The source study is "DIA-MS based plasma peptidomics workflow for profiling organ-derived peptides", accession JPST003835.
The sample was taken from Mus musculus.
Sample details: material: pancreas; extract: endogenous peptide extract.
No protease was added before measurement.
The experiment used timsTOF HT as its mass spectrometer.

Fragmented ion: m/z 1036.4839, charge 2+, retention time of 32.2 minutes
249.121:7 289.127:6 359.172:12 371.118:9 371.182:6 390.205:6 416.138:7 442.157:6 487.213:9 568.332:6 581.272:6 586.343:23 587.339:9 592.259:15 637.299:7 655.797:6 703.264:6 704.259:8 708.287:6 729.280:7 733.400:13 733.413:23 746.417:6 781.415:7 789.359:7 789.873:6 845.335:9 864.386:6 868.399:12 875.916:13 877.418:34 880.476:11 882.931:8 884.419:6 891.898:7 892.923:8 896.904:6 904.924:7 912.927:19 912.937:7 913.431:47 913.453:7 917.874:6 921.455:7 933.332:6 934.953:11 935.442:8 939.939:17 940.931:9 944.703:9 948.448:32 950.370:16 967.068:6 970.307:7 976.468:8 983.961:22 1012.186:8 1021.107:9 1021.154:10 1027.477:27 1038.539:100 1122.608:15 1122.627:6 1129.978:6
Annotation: 877.418 (b15^2+); 948.448 (b17^2+); 1027.477 (prec-H2O^2+); 586.343 (b5); 733.413 (b6); 983.961 (b18^2+); 912.927 (b16^2+); 939.939 (b17-NH3^2+); 950.370 (y10); 592.259 (y7); 1122.608 (b9); 359.172 (b3); 868.399 (b15-H2O^2+); 880.476 (b7); 568.332 (b5-H2O); 933.332 (y10-NH3); 390.205 (int. FEI)
Matches:
1. VMQKVFFEINEDGSEAAAS (0.99)
Backbone bonds with an ion: 10 of 18; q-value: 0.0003; Source protein: Serpin I2 (Serpini2, Q9JK88); Location: 331-349; Protein's organism: Mus musculus; Measured neutral mass: 2070.953 Da; Order not fixed by the main ion series: V1-Q3, K4-V5, E8-I9, N10-D12, G13-E15